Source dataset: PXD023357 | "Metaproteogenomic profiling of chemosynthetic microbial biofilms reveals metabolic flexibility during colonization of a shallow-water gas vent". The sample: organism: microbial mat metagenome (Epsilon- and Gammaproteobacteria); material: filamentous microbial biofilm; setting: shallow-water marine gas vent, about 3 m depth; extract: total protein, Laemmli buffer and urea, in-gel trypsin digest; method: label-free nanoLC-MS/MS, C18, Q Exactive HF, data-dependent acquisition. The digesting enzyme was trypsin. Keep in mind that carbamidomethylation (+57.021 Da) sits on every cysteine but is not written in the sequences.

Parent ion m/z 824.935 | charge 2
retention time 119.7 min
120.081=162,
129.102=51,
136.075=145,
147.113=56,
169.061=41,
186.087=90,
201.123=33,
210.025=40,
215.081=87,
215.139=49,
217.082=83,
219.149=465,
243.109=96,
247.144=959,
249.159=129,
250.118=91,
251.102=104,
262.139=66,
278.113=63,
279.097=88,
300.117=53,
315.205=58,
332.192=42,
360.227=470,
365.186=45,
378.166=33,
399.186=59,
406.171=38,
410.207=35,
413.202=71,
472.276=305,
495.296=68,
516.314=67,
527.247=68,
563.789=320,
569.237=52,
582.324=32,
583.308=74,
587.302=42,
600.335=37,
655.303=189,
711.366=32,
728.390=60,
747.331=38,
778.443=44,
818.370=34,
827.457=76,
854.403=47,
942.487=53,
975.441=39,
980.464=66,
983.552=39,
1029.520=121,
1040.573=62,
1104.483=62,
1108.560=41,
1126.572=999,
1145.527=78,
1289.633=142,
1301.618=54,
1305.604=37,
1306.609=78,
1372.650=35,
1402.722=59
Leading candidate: FVLYPSDVQQPIDK (0.99)
PTMs: none
Formula: C77H117N17O23
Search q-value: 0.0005
Order not fixed by the main ion series: F1-V2, P11-I12
Fragment annotation: 120.081: imm. F, 129.102: y1-H2O, 136.075: imm. Y, 147.113: y1, 219.149: a2, 247.144: b2, 262.139: y2, 300.117: PSD internal, 360.227: b3, 399.186: PSDV internal, 472.276: y4, 527.247: PSDVQ internal, 563.789: y10++, 582.324: y5-H2O, 583.308: y5-NH3, 600.335: y5, 655.303: PSDVQQ internal, 711.366: y6-NH3, 728.390: y6, 827.457: y7, 942.487: y8, 1029.520: y9, 1108.560: y10-H2O, 1126.572: y10, 1289.633: y11, 1402.722: y12